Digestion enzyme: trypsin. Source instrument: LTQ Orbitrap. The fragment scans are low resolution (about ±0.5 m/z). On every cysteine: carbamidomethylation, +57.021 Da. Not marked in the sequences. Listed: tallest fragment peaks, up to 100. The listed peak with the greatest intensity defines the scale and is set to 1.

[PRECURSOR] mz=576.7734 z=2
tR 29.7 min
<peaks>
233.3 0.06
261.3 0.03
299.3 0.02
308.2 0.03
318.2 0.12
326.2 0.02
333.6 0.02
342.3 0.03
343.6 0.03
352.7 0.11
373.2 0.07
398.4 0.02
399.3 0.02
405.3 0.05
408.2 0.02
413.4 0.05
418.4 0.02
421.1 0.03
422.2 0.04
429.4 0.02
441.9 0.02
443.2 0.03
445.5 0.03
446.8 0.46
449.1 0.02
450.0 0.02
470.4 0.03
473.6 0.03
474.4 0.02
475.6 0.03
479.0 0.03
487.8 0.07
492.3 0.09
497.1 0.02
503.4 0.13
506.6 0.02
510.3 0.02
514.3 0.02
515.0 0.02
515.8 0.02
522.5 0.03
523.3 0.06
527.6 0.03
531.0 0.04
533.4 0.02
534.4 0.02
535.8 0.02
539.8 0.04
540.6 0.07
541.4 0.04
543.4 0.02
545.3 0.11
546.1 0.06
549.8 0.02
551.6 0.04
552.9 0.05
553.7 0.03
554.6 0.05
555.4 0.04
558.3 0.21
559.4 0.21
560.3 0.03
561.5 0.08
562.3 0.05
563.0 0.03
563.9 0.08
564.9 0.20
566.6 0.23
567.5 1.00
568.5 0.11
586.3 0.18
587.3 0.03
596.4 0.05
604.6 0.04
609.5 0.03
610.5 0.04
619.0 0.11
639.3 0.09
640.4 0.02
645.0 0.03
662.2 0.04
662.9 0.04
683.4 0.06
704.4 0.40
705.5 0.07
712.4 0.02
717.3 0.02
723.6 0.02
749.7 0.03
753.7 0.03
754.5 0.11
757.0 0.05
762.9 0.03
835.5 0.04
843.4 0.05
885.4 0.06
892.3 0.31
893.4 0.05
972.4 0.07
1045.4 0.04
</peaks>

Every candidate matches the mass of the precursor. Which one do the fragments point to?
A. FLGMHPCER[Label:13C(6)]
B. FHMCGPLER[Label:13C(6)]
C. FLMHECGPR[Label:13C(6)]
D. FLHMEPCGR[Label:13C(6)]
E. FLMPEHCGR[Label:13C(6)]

Which one? A, FLGMHPCER[Label:13C(6)]. b and y ions matched to peaks: 18 for A, 4 for B, 5 for C, 6 for D and 6 for E.

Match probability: 0.99
Peak annotations: 446.8 -> y7++, 704.4 -> y5+, 892.3 -> y7+, 558.3 -> a5+, 586.3 -> b5+, 503.4 -> y8++, 318.2 -> b3+, 352.7 -> y5++, 705.5 -> y5+ iso1, 972.4 -> b8+, 683.4 -> b6+, 843.4 -> b7+, 893.4 -> y7+ iso1, 835.5 -> y6+, 587.3 -> b5+ iso1, 470.4 -> y3+, 449.1 -> b4+